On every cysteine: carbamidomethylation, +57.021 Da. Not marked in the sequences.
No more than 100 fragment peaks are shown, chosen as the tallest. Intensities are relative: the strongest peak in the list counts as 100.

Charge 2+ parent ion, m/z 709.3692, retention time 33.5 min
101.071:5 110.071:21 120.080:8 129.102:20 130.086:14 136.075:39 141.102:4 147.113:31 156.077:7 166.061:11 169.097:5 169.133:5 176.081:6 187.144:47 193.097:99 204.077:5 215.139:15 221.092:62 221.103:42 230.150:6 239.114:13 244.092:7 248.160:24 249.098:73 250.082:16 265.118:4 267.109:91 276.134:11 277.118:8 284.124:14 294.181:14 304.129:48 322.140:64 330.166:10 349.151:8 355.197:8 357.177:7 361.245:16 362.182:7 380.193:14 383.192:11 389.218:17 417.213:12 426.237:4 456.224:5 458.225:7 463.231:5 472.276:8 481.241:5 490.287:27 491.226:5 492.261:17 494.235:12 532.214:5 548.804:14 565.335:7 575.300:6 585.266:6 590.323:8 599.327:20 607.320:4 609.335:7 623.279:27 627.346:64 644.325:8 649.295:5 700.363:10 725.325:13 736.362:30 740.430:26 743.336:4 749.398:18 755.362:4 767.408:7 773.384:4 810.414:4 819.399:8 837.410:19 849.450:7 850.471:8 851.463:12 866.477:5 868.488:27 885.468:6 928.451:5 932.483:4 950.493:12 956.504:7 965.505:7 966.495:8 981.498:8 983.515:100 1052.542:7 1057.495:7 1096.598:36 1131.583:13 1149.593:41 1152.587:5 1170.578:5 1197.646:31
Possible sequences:
  GYTIDQIHELTK - high
PTMs: none | Chemical formula: C63H100N16O21 | Theoretical neutral mass: 1416.7249 Da | Mass error: -0.7 ppm | Explained intensity: 71% | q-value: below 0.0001 | Observed mass: 1416.724 Da | Residues whose order the peaks leave open: G1-Y2
Peak labels:
| m/z | ion |
|---|---|
| 101.07 | imm. Q |
| 110.07 | imm. H |
| 129.10 | y1-18 |
| 130.09 | y1-17 |
| 136.08 | imm. Y |
| 147.11 | y1 |
| 187.14 | internal-TI-28 |
| 193.10 | a2 |
| 215.14 | internal-TI |
| 221.09 | b2 |
| 230.15 | y2-18 |
| 239.11 | internal-HE-28 |
| 244.09 | internal-DQ |
| 248.16 | y2 |
| 249.10 | internal-HE-18 |
| 265.12 | internal-YT |
| 267.11 | internal-HE |
| 304.13 | b3-18 |
| 322.14 | b3 |
| 330.17 | internal-TID |
| 357.18 | internal-IDQ |
| 361.25 | y3 |
| 362.18 | internal-IHE-18 |
| 380.19 | internal-IHE |
| 417.21 | b4-18 |
| 426.24 | y7-17^2+ |
| 458.23 | internal-TIDQ |
| 472.28 | y4-18 |
| 481.24 | internal-HELT |
| 490.29 | y4 |
| 492.26 | y8^2+ |
| 494.24 | internal-DQIH |
| 548.80 | y9^2+ |
| 590.32 | y10-18^2+ |
| 599.33 | y10^2+ |
| 609.34 | y5-18 |
| 627.35 | y5 |
| 700.36 | precursor-18^2+ |
| 740.43 | y6 |
| 773.38 | b7-18 |
| 850.47 | y7-18 |
| 851.46 | y7-17 |
| 868.49 | y7 |
| 928.45 | b8 |
| 965.51 | y8-18 |
| 966.50 | y8-17 |
| 983.52 | y8 |
| 1057.50 | b9 |
| 1096.60 | y9 |
| 1170.58 | b10 |
| 1197.65 | y10 |

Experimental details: The sample was obtained from Prevotella intermedia ATCC 25611 = DSM 20706. Sample details: strain: ATCC 25611; medium: brain-heart infusion and tryptic soy broth with hemin, vitamin K and cysteine; time: 24 h growth. The peptides come from proteins digested with trypsin. The spectra were recorded on Orbitrap Fusion Lumos.